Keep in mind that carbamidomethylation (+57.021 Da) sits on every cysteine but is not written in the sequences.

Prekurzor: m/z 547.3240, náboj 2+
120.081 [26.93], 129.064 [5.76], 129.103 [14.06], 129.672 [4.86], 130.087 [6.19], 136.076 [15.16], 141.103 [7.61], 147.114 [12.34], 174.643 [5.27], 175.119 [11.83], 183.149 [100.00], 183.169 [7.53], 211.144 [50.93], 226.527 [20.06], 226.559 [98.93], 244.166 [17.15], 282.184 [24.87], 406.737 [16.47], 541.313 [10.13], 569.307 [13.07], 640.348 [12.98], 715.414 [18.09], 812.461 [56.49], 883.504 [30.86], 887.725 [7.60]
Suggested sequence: PLAPPINFPK (confidence 0.50) / PIAPPINFPK (confidence 0.50)
Peak identities (first sequence):
m/z 120.08: imm. F
m/z 129.10: y1-H2O
m/z 130.09: y1-NH3
m/z 147.11: y1
m/z 183.15: a2
m/z 211.14: b2
m/z 244.17: y2
m/z 282.18: b3
m/z 406.74: y7(2+)
m/z 569.31: int PPINF
m/z 715.41: y6
m/z 812.46: y7
m/z 883.50: y8

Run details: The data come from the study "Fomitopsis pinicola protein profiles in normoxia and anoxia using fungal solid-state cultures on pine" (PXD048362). In terms of species, the sample is from Fomitopsis pinicola. Protease: trypsin. Acquisition was done on Orbitrap Exploris 480.